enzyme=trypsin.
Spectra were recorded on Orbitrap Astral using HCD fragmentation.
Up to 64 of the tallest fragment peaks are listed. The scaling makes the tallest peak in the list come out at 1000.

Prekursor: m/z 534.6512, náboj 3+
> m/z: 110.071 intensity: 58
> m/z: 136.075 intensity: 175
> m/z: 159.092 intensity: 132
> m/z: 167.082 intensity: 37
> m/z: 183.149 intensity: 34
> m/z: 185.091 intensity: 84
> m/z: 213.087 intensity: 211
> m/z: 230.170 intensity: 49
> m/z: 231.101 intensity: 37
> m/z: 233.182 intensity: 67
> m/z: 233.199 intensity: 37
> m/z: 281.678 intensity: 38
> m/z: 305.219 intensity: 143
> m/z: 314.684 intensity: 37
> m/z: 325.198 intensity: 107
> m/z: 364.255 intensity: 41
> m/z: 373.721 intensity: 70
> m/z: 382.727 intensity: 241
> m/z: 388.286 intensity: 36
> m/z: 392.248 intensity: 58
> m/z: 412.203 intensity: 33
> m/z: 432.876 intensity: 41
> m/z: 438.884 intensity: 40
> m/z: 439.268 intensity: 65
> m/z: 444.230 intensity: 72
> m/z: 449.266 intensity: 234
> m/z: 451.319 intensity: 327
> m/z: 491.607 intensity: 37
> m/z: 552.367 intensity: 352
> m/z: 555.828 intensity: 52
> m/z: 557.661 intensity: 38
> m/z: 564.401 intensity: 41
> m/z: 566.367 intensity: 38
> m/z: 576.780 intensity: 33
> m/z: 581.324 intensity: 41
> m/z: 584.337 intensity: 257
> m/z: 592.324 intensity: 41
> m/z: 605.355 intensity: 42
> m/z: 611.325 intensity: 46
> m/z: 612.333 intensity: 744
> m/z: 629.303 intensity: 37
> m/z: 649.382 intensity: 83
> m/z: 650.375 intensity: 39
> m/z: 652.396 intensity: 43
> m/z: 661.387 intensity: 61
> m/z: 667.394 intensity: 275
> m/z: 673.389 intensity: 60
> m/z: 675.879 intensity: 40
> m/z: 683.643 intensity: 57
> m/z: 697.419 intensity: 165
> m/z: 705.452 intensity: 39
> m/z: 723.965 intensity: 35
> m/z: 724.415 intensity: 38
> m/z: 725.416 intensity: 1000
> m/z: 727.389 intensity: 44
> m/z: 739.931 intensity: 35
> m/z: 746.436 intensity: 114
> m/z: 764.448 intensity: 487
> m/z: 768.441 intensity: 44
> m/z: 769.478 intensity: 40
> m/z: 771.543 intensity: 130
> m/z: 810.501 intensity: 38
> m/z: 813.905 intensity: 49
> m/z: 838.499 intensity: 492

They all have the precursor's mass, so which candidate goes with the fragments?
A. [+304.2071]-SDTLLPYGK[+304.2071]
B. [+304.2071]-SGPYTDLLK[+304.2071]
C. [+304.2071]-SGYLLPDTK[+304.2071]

Final answer: C, [+304.2071]-SGYLLPDTK[+304.2071].

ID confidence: very high
Ion assignments:
136.075 imm. Y
185.091 int PD-28
213.087 int PD
325.198 y3-18^2
364.255 a1
373.721 y4-18^2
382.727 y4^2
392.248 b1
439.268 y5^2
449.266 b2
451.319 y1
552.367 y2
584.337 a3
612.333 b3
649.382 y3-18
667.394 y3
697.419 a4
725.416 b4
746.436 y4-18
764.448 y4
810.501 a5
838.499 b5